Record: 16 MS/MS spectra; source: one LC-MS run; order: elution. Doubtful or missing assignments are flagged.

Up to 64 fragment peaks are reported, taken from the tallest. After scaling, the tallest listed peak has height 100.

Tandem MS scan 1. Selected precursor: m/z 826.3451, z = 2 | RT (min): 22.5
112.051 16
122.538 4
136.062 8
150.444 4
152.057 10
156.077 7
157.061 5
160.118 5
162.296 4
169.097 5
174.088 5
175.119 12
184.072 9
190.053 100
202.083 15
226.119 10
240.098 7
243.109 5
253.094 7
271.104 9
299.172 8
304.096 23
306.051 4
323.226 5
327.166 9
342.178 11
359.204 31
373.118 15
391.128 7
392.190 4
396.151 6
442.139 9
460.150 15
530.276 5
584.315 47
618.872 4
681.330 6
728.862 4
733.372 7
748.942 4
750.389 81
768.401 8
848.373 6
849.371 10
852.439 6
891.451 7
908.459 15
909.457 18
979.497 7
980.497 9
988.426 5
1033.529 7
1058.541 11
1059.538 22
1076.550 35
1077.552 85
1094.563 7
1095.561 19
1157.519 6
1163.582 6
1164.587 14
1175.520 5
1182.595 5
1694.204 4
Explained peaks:
ion	m/z
y1	175.119
y3	359.204
y5	584.315
y7	848.373
b1	190.053
b2	304.096
b3	391.128
y3-NH3	342.178
y7-H3PO4	750.389
y9-H3PO4	908.459
y9-H2O	988.426
y10-H3PO4	979.497
y11-H3PO4	1076.550
y12-H3PO4	1163.582
b2-CH4SO	240.098
b3-H2O	373.118
b4-H2O	460.150
internal-PA	169.097
internal-NS-CO	174.088
internal-NS-H2O	184.072
internal-NS	202.083
internal-PQ	226.119
internal-PAGT	327.166
Putative IDs:
1) [Acetyl]-M[Oxidation]NSSPAGTPS[Phospho]PQPSR | 90%
2) [Acetyl]-M[Oxidation]NSSPAGT[Phospho]PSPQPSR | 5%
Protein: Serine/threonine-protein kinase Sgk2 (SGK2, Q9HBY8) | Residues: 1-15 | Measured neutral mass: 1650.676 Da

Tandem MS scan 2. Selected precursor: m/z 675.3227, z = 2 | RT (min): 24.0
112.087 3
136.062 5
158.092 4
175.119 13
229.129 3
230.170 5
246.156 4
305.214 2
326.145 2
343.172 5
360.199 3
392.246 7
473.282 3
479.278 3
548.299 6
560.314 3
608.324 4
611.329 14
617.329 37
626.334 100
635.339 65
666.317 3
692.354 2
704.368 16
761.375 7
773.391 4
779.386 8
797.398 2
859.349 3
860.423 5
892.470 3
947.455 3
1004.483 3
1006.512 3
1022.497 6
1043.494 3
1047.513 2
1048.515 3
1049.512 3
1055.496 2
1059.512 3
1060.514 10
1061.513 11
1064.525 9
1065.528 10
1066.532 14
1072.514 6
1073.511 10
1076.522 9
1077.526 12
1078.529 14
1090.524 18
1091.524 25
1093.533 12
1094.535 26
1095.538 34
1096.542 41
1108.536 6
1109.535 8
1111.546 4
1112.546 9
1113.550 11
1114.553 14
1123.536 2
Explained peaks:
ion	m/z
y1	175.119
y2	246.156
y3	360.199
y4	473.282
y5	560.314
y7	704.368
b1	392.246
b2	479.278
y1-NH3	158.092
y2-NH3	229.129
y3-NH3	343.172
y8-H3PO4	773.391
y9-H3PO4	860.423
b3-H3PO4	548.299
b5-H3PO4	692.354
b6-H3PO4	779.386
b6-H2O	859.349
b7-H3PO4	892.470
b8-H3PO4	1006.512
precursor-H3PO4^2+	626.334
precursor-H2O^2+	666.317
R-NH3 immonium	112.087
tag ion	305.214
Putative IDs:
1) [TMTpro]-SSS[Phospho]SGSLNAR | 95%
Protein: Coiled-coil domain-containing protein 186 (CCDC186, Q7Z3E2) | Residues: 724-733 | Measured neutral mass: 1348.631 Da

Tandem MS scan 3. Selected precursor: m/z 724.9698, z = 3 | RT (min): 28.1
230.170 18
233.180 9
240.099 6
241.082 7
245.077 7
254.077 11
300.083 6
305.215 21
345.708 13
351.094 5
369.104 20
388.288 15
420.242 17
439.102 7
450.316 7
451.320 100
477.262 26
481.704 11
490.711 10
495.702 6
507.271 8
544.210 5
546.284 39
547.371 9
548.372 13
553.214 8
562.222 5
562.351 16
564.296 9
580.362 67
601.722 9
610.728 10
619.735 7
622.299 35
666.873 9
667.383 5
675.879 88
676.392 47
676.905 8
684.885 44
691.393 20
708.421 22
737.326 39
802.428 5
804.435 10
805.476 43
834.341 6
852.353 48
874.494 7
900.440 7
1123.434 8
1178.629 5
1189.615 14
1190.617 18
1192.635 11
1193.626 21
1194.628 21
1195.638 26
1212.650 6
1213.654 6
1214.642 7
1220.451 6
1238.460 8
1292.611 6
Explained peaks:
ion	m/z
y1	451.320
y2	580.362
y3	708.421
b1	420.242
b2	507.271
b3	622.299
b4	737.326
b5	852.353
y2-H2O	562.351
y3-NH3	691.393
y3-H2O^2+	345.708
b5-H2O	834.341
b8-H3PO4	1123.434
b9-H3PO4	1238.460
tag ion	305.215
Putative IDs:
1) [TMTpro]-DSDDDSS[Phospho]DDEQEK[TMTpro] | 65%
2) [TMTpro]-DSDDDS[Phospho]SDDEQEK[TMTpro] | 35%
Protein: Splicing factor 3B subunit 2 (SF3B2, Q13435) | Residues: 430-442 | Measured neutral mass: 2171.888 Da

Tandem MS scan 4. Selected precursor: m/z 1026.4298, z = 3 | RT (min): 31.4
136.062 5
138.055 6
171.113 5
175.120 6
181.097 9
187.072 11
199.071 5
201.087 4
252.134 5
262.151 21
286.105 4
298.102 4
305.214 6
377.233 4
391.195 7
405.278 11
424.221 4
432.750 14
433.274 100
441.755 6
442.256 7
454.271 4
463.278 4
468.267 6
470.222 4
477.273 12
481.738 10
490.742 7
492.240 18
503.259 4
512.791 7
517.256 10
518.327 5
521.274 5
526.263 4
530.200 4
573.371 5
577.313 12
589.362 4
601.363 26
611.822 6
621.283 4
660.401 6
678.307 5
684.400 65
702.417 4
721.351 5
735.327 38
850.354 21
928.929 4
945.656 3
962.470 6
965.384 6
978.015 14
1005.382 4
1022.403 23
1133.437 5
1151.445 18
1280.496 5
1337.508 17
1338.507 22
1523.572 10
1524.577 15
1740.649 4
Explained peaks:
ion	m/z
y1	175.120
y2	262.151
y3	391.195
y4	492.240
y5	621.283
y6	678.307
y7	735.327
y8	850.354
y9	965.384
y10	1022.403
y11	1151.445
y12	1280.496
y13	1337.508
y15	1523.572
b1	433.274
b3	601.363
y10-NH3	1005.382
y11-H2O	1133.437
b4-H3PO4	684.400
b6-H2O	962.470
a1	405.278
a3	573.371
internal-EG	187.072
internal-AE	201.087
internal-PTAAE	470.222
tag ion	305.214
y13 iso1	1338.507
y15 iso1	1524.577
Putative IDs:
1) [TMTpro]-QPAT[Phospho]PTAAESSEGEGEEGDDGGETESR | 95%
Protein: ATPase WRNIP1 (WRNIP1, Q96S55) | Residues: 82-108 | Measured neutral mass: 3076.268 Da

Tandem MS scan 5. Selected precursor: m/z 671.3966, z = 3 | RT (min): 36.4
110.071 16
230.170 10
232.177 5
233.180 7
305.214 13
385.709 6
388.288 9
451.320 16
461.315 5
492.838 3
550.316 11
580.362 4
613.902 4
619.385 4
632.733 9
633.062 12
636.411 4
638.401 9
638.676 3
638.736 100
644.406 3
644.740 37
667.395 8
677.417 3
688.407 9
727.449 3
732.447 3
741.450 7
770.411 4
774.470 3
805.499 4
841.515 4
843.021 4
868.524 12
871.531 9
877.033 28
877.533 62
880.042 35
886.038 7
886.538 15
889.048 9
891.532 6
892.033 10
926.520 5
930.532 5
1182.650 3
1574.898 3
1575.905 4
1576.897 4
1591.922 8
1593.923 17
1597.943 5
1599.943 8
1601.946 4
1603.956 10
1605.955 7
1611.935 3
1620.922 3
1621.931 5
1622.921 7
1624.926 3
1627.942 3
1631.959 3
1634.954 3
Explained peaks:
ion	m/z
y1	451.320
y3^2+	492.838
y5^2+	613.902
b1	461.315
b3	619.385
y8-H3PO4^2+	727.449
b4-H3PO4	688.407
b6-H3PO4	930.532
b8-H3PO4^2+	732.447
precursor-H3PO4^3+	638.736
tag ion	305.214
Putative IDs:
1) [TMTpro]-RSAS[Phospho]LETK[TMTpro]K[TMTpro] | 95%
2) [TMTpro]-RS[Phospho]ASLETK[TMTpro]K[TMTpro] | 5%
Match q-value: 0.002 | Protein: Tight junction protein 1 (TJP1, Q07157) | Residues: 1275-1283 | Measured neutral mass: 2011.168 Da

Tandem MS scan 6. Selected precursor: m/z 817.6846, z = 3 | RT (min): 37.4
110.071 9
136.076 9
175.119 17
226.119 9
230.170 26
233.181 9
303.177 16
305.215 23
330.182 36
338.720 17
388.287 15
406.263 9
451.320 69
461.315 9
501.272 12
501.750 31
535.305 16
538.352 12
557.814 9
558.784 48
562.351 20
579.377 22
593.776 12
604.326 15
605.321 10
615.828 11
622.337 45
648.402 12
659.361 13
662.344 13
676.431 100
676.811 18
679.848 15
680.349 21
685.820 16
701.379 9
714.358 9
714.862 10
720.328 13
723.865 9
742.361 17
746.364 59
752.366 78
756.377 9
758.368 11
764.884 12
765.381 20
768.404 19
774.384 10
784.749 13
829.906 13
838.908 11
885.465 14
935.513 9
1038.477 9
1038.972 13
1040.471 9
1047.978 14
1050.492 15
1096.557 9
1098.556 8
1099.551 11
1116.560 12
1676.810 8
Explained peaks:
ion	m/z
y1	175.119
y2	303.177
y5	659.361
y5^2+	330.182
y6	774.384
y8^2+	501.750
b1	406.263
b2	535.305
b3	622.337
y6-H2O	756.377
y10-H3PO4^2+	593.776
y12-H3PO4^2+	685.820
b3-H2O	604.326
b4-H2O	701.379
b6-H3PO4	885.465
tag ion	305.215
Putative IDs:
1) [TMTpro]-TESPPS[Phospho]PSS[Phospho]DVEDAREQR | 85%
2) [TMTpro]-TESPPS[Phospho]PS[Phospho]SDVEDAREQR | 10%
Protein: Leucine zipper putative tumor suppressor 2 (LZTS2, Q9BRK4) | Residues: 97-114 | Measured neutral mass: 2450.032 Da

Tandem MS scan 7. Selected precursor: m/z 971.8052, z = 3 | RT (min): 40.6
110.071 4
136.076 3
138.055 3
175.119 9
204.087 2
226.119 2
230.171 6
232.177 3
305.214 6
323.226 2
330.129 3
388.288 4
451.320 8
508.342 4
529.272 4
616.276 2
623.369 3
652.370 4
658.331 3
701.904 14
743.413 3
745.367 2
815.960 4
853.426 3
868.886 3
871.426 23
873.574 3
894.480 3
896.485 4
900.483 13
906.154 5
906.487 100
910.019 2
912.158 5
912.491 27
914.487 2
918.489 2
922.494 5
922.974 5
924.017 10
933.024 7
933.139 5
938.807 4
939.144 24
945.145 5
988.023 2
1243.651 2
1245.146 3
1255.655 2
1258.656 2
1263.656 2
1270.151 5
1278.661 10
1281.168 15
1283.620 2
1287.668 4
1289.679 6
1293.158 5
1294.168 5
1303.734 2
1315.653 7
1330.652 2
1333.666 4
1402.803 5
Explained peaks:
ion	m/z
y1	175.119
y4	529.272
y8	871.426
y9	1303.734
y9^2+	652.370
y10	1402.803
y10^2+	701.904
y12^2+	815.960
y15^2+	988.023
y8-H2O	853.426
precursor-H3PO4^3+	939.144
tag ion	305.214
Putative IDs:
1) [TMTpro]-S[Phospho]RSGS[Phospho]SQELDVK[TMTpro]PSASPQER | 30%
2) [TMTpro]-SRS[Phospho]GS[Phospho]SQELDVK[TMTpro]PSASPQER | 20%
3) [TMTpro]-S[Phospho]RS[Phospho]GSSQELDVK[TMTpro]PSASPQER | 15%
4) [TMTpro]-S[Phospho]RSGSS[Phospho]QELDVK[TMTpro]PSASPQER | 10%
Measured neutral mass: 2912.394 Da

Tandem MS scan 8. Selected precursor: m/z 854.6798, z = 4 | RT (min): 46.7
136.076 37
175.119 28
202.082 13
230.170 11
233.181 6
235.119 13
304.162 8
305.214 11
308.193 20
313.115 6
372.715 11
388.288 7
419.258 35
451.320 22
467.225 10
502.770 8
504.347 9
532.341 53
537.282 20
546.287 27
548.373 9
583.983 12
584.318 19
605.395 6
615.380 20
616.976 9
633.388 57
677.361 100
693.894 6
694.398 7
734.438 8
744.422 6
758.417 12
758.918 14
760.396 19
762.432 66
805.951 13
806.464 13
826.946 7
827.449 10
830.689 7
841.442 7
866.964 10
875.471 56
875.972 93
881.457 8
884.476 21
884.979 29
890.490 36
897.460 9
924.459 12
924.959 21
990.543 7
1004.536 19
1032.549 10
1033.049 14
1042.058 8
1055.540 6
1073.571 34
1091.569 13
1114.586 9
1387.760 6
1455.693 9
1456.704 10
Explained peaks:
ion	m/z
y1	175.119
y2	304.162
y3	467.225
y5	677.361
y12^2+	924.459
b1	419.258
b2	532.341
b3	633.388
b4	762.432
b5	890.490
b6	1004.536
b7	1091.569
b10	1455.693
y6-H3PO4	760.396
y7-H3PO4	897.460
y9-H3PO4^2+	693.894
y10-H3PO4^2+	758.417
y11-H3PO4^2+	826.946
y12-H3PO4^2+	875.471
y15-H3PO4^2+	1032.549
b3-H2O	615.380
b4-H2O	744.422
a2	504.347
a3	605.395
a4	734.438
internal-NS	202.082
internal-PH	235.119
internal-PHEGK[TMTpro]H	990.543
Y immonium	136.076
tag ion	305.214
y9-H3PO4^2+ iso1	694.398
y10-H3PO4^2+ iso1	758.918
y11-H3PO4^2+ iso1	827.449
y12-H3PO4^2+ iso1	875.972
y12^2+ iso1	924.959
y15-H3PO4^2+ iso1	1033.049
b10 iso1	1456.704
Putative IDs:
1) [TMTpro]-NLTEQNSYSNIPHEGK[TMTpro]HT[Phospho]PLYER | 99%
Measured neutral mass: 3414.690 Da

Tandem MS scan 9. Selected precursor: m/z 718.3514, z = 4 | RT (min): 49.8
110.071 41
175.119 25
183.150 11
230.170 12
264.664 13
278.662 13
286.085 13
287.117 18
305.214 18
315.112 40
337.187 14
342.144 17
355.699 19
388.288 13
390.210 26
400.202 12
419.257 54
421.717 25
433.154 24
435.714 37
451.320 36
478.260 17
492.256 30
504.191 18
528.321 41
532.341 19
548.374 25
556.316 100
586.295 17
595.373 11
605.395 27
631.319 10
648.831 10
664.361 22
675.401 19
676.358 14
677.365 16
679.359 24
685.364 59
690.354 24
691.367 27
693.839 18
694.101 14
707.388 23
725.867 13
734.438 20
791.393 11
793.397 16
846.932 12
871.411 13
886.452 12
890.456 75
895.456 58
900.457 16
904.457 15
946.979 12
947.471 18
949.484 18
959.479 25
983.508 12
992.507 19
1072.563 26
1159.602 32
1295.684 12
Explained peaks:
ion	m/z
y1	175.119
y6	664.361
y7	793.397
y8	890.456
b1	419.257
b2	556.316
b2^2+	278.662
b4^2+	355.699
b5^2+	435.714
b6	983.508
b6^2+	492.256
b10^2+	690.354
y9-H3PO4	959.479
y10-H3PO4	1072.563
y11-H3PO4	1159.602
y12-H3PO4^2+	648.831
y14-H3PO4^2+	725.867
y16-H3PO4^2+	846.932
y17-H3PO4^2+	895.456
a2	528.321
internal-PGC[Carbamidomethyl]	315.112
internal-PLEGPH	631.319
H immonium	110.071
tag ion	305.214
Putative IDs:
1) [TMTpro]-NHPGC[Carbamidomethyl]IPLEGPHSIS[Phospho]PETTVTSR | 99%
Protein: Zinc finger and BTB domain-containing protein 37 (ZBTB37, Q5TC79) | Residues: 451-473 | Measured neutral mass: 2869.376 Da

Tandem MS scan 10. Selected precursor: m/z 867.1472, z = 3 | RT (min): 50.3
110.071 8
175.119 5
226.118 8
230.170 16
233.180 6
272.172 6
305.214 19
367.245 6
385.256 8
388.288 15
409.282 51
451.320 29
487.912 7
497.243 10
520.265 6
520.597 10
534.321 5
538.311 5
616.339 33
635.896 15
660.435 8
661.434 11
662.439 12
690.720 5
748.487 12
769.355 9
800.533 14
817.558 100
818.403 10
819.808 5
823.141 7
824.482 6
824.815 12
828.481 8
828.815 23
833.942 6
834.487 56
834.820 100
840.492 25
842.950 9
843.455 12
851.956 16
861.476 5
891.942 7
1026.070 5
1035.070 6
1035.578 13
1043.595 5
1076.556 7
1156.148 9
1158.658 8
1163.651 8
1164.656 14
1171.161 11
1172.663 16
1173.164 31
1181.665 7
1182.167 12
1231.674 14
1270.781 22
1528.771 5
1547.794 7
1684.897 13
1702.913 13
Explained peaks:
ion	m/z
y1	451.320
y4	817.558
y4^2+	409.282
y8	1270.781
y8^2+	635.896
b2	534.321
b7^2+	538.311
b13^2+	891.942
y4-NH3	800.533
b9-H3PO4	1231.674
b9-H3PO4^2+	616.339
b13-H3PO4	1684.897
b13-H3PO4^2+	842.950
b16-H3PO4^2+	1026.070
precursor-H3PO4^3+	834.487
precursor-NH3^3+	861.476
internal-PLR	367.245
tag ion	305.214
precursor-H3PO4^3+ iso1	834.820
b13-H3PO4^2+ iso1	843.455
Putative IDs:
1) [TMTpro]-TQLSQGRSS[Phospho]PQLDPLRK[TMTpro] | 85%
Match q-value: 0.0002 | Protein: Protein LSM14 homolog A (LSM14A, Q8ND56) | Residues: 175-191 | Measured neutral mass: 2598.420 Da

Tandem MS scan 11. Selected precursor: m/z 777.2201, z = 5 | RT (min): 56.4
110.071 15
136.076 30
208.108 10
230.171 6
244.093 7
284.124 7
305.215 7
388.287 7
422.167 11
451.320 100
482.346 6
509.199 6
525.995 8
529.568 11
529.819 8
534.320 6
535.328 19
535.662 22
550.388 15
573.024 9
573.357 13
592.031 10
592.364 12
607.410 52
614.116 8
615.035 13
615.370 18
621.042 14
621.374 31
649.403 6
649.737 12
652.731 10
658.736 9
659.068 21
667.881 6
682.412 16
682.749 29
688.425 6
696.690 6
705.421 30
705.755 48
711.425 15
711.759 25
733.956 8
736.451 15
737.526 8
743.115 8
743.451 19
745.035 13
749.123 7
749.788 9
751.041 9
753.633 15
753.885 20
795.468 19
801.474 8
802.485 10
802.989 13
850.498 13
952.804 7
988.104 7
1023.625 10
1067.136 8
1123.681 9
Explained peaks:
ion	m/z
y1	451.320
y2	550.388
y3	607.410
y4	736.451
y5	850.498
b1	737.526
b9^2+	733.956
b10^2+	802.485
b10^3+	535.328
b11^3+	573.024
b12^3+	592.031
b13^3+	621.042
b14^3+	658.736
b15^3+	682.412
b16^3+	711.425
b17^3+	749.123
internal-PAD	284.124
H immonium	110.071
Y immonium	136.076
tag ion	305.215
b10^3+ iso1	535.662
b11^3+ iso1	573.357
b12^3+ iso1	592.364
b13^3+ iso1	621.374
b14^3+ iso1	659.068
b15^3+ iso1	682.749
b16^3+ iso1	711.759
b10^2+ iso1	802.989
Putative IDs:
1) [TMTpro]-K[TMTpro]PPRPGAPGHLGSLASLSS[Phospho]PADSYNEGVK[TMTpro] | 45%
2) [TMTpro]-K[TMTpro]PPRPGAPGHLGSLAS[Phospho]LSSPADSYNEGVK[TMTpro] | 15%
3) [TMTpro]-K[TMTpro]PPRPGAPGHLGS[Phospho]LASLSSPADSYNEGVK[TMTpro] | 15%
4) [TMTpro]-K[TMTpro]PPRPGAPGHLGSLASLS[Phospho]SPADSYNEGVK[TMTpro] | 15%
Protein: Focal adhesion kinase 1 (PTK2, Q05397) | Residues: 875-903 | Measured neutral mass: 3881.064 Da

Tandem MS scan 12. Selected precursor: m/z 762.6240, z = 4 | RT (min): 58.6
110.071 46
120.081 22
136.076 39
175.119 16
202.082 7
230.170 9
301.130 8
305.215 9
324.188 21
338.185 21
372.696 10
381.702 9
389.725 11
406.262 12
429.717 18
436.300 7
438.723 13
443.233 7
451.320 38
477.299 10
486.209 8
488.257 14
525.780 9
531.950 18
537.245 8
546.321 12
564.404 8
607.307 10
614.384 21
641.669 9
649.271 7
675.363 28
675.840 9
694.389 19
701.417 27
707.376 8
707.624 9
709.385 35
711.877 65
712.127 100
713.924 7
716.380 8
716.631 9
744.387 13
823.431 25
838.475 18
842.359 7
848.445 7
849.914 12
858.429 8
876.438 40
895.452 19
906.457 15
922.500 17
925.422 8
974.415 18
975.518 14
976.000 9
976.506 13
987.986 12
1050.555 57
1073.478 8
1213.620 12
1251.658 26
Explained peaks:
ion	m/z
y1	451.320
y2	614.384
y3	701.417
y4	838.475
y6	1050.555
y6^2+	525.780
y7	1213.620
y7^2+	607.307
y8^2+	675.840
y11^2+	849.914
y12^2+	906.457
y13^2+	987.986
b1	406.262
b2	477.299
b6	974.415
b7	1073.478
b3-H3PO4	546.321
b4-H3PO4	675.363
b5-H2O	842.359
b6-H3PO4	876.438
b9-H3PO4	1251.658
internal-SN	202.082
internal-HY	301.130
internal-NSFH	486.209
H immonium	110.071
F immonium	120.081
Y immonium	136.076
tag ion	305.215
Putative IDs:
1) [TMTpro]-TAS[Phospho]ESNVYLNSFHYPDHSYK[TMTpro] | 90%
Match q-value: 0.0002 | Protein: Pleckstrin homology-like domain family B member 2 (PHLDB2, Q86SQ0) | Residues: 978-997 | Measured neutral mass: 3046.467 Da

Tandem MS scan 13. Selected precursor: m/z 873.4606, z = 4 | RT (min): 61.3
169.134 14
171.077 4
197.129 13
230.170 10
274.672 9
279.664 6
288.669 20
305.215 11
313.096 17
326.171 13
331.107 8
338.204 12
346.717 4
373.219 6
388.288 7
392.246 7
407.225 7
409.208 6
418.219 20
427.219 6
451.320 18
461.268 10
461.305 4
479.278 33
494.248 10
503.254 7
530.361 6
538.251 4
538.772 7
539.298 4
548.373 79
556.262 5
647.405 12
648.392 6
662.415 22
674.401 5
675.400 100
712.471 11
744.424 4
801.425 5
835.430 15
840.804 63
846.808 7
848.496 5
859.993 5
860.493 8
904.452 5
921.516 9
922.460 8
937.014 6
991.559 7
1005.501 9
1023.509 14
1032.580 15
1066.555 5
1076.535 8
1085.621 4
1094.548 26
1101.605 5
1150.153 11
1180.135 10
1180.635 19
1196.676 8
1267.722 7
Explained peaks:
ion	m/z
y1	451.320
y2	548.373
y3	662.415
y4	848.496
y6	1032.580
y10^2+	921.516
b1	392.246
b2	479.278
b4	675.400
b5	835.430
b6	922.460
b7	1023.509
b8	1094.548
y2-H2O	530.361
y7-H3PO4	1101.605
y15-H3PO4^2+	1150.153
b2-H2O	461.268
b6-H2O	904.452
b7-H2O	1005.501
b8-H2O	1076.535
a4	647.405
a8	1066.555
internal-PV-CO	169.134
internal-PV	197.129
internal-PVE	326.171
internal-PVET	427.219
internal-PVETE	556.262
tag ion	305.215
Putative IDs:
1) [TMTpro]-SSPVC[Carbamidomethyl]STAPVETEPK[TMTpro]LS[Phospho]PSWNPK[TMTpro] | 98%
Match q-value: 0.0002 | Protein: Autophagy-related protein 2 homolog B (ATG2B, Q96BY7) | Residues: 239-261 | Measured neutral mass: 3489.813 Da

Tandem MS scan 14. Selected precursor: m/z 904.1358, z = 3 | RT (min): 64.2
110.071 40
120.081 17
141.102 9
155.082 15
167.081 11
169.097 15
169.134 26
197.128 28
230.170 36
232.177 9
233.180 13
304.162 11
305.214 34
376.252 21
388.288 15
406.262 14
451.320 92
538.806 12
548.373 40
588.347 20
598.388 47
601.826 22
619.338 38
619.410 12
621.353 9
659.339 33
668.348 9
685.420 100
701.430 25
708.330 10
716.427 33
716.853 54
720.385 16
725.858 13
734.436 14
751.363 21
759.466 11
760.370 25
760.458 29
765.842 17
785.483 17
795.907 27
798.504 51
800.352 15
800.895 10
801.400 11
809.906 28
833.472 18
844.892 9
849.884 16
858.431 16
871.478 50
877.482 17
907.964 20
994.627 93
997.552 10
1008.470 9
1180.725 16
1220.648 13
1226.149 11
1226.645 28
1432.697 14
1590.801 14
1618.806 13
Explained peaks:
ion	m/z
y1	451.320
y2	598.388
y3	685.420
y4	798.504
y6	994.627
y8	1180.725
b1	376.252
b3	619.338
b4	720.385
b5	833.472
b7^2+	538.806
b10^2+	708.330
b11^2+	765.842
y16-H3PO4^2+	997.552
b9-H3PO4^2+	601.826
b10-H3PO4^2+	659.339
b11-H3PO4	1432.697
b11-H3PO4^2+	716.853
b12-H3PO4^2+	760.370
b12-H2O^2+	800.352
b13-H3PO4	1618.806
b13-H3PO4^2+	809.906
b13-H2O^2+	849.884
b14-H3PO4^2+	858.431
b15-H3PO4^2+	907.964
precursor-H3PO4^3+	871.478
internal-VP-CO	169.134
internal-VP	197.128
F immonium	120.081
tag ion	305.214
Putative IDs:
1) [TMTpro]-AQDTISRGS[Phospho]DDSVPVISFK[TMTpro] | 95%
2) [TMTpro]-AQDTIS[Phospho]RGSDDSVPVISFK[TMTpro] | 5%
Protein: Ribosomal protein S6 kinase delta-1 (RPS6KC1, Q96S38) | Residues: 656-674 | Measured neutral mass: 2709.386 Da

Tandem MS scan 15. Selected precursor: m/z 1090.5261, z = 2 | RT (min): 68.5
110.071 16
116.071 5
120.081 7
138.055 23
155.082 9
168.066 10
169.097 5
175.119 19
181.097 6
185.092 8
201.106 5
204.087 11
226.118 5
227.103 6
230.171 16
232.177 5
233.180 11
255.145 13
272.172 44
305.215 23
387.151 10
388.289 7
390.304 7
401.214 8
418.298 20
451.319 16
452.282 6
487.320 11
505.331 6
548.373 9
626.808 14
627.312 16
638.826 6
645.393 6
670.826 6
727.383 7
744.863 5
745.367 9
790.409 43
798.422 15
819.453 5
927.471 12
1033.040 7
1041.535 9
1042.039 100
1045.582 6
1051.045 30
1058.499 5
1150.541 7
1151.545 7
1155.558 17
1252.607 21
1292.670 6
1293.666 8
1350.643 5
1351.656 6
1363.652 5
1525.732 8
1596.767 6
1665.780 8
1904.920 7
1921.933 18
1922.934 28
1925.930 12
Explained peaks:
ion	m/z
y1	175.119
y2	272.172
y3	401.214
y6	790.409
y10	1150.541
y12	1350.643
b1	418.298
b2	505.331
y2-NH3	255.145
b2-H2O	487.320
b4-H3PO4	645.393
b6-H3PO4	819.453
b11-H3PO4	1292.670
a1	390.304
a3	548.373
precursor-H3PO4^2+	1041.535
F immonium	120.081
tag ion	305.215
y10 iso1	1151.545
b11-H3PO4 iso1	1293.666
y12 iso1	1351.656
Putative IDs:
1) [TMTpro]-LSAS[Phospho]SSISSADLFEEPR | 55%
2) [TMTpro]-LSASS[Phospho]SISSADLFEEPR | 35%
Protein: ADP-ribosylation factor GTPase-activating protein 3 (ARFGAP3, Q9NP61) | Residues: 450-466 | Measured neutral mass: 2179.038 Da

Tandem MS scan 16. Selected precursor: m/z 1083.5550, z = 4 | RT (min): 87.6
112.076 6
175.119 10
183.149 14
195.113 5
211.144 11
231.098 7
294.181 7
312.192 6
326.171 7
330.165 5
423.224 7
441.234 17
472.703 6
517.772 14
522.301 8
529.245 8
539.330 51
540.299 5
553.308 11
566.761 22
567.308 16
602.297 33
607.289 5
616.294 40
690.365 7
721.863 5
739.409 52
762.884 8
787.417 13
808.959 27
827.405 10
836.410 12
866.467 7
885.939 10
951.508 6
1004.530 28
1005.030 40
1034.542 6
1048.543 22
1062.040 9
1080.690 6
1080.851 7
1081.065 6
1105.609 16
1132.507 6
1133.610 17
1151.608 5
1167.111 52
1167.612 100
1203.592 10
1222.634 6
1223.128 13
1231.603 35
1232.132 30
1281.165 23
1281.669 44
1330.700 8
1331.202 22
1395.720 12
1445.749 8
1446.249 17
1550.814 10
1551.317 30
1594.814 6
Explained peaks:
ion	m/z
y1	175.119
y5	539.330
y7	739.409
y10	1048.543
y15^2+	808.959
y16^2+	866.467
y18^2+	1004.530
y19^2+	1062.040
y21^2+	1167.111
y23^2+	1281.165
y24^2+	1330.700
y26^2+	1445.749
y28^2+	1550.814
b7	1132.507
b7^2+	566.761
b8^2+	616.294
b12^2+	836.410
b13^2+	885.939
y5-NH3	522.301
y22-H2O^2+	1222.634
y22-NH3^2+	1223.128
b3-H3PO4	690.365
b5-H2O^2+	472.703
b6-H2O^2+	529.245
b7-H3PO4	1034.542
b7-H3PO4^2+	517.772
b8-H3PO4	1133.610
b8-H3PO4^2+	567.308
b8-H2O^2+	607.289
b11-H2O^2+	762.884
b12-H3PO4^2+	787.417
b12-H2O^2+	827.405
internal-PL-CO	183.149
internal-PP	195.113
internal-PL	211.144
internal-TE	231.098
internal-PLT-H2O	294.181
internal-PLT	312.192
internal-VEP	326.171
internal-TEV	330.165
internal-PLTE	441.234
y18^2+ iso1	1005.030
y21^2+ iso1	1167.612
y23^2+ iso1	1281.669
y24^2+ iso1	1331.202
y26^2+ iso1	1446.249
y28^2+ iso1	1551.317
Putative IDs:
1) [TMTpro]-RC[Carbamidomethyl]S[Phospho]SSLGVPLTEVVEPLDFEDVLLSRPPDAEPGPLR | 30%
2) [TMTpro]-RC[Carbamidomethyl]SSS[Phospho]LGVPLTEVVEPLDFEDVLLSRPPDAEPGPLR | 30%
3) [TMTpro]-RC[Carbamidomethyl]SS[Phospho]SLGVPLTEVVEPLDFEDVLLSRPPDAEPGPLR | 30%
Protein: Dedicator of cytokinesis protein 6 (DOCK6, Q96HP0) | Residues: 38-73 | Measured neutral mass: 4330.191 Da

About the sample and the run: The sample originates from Homo sapiens. The sample: strain: HEC-50B; material: cells; time: 12 days culture; extract: phosphopeptides (Fe-NTA enrichment); mixed conditions: wild type and MAPK14 knockout, 2D monolayer and 3D spheroid; fraction: 1. Digestion enzyme: trypsin. Mass spectrometer: Orbitrap Exploris 480. Fragmentation method: HCD.